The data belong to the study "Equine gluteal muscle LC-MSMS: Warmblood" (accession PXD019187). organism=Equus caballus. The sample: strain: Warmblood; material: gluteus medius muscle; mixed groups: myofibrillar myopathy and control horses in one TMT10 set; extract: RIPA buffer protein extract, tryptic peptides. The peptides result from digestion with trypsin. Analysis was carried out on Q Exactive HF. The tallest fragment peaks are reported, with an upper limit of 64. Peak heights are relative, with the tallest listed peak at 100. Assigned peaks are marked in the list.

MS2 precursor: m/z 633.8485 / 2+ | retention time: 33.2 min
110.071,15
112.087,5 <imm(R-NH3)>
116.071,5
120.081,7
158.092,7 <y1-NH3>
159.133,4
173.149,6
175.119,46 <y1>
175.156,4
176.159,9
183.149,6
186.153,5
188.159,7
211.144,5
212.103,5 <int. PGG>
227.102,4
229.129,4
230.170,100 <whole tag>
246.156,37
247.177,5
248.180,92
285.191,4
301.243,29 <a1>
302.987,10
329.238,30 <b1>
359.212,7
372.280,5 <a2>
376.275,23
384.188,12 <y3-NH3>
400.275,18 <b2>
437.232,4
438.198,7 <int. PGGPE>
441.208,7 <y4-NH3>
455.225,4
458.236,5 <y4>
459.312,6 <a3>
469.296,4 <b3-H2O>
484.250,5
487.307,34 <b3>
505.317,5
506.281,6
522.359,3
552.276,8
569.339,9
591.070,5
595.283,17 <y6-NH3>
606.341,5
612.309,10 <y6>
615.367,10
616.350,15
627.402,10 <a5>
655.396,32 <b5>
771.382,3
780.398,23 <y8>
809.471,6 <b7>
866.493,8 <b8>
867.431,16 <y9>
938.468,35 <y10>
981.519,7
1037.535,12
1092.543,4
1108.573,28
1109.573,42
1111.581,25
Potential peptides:
  [+229.1629]-VASPAPGGPER - 0.99
Modified residues: a TMT 6/10/11-plex tag on the N-terminus; Chemical formula: C52[13C]4H92N15[15N]O17; Protein: non-specific serine/threonine protein kinase (SPEG, A0A3Q2LQW8); Protein's organism: Equus caballus; Neutral mass: 1265.682 Da; Order not fixed by the main ion series: P4-A5, P6-G7, P9-E10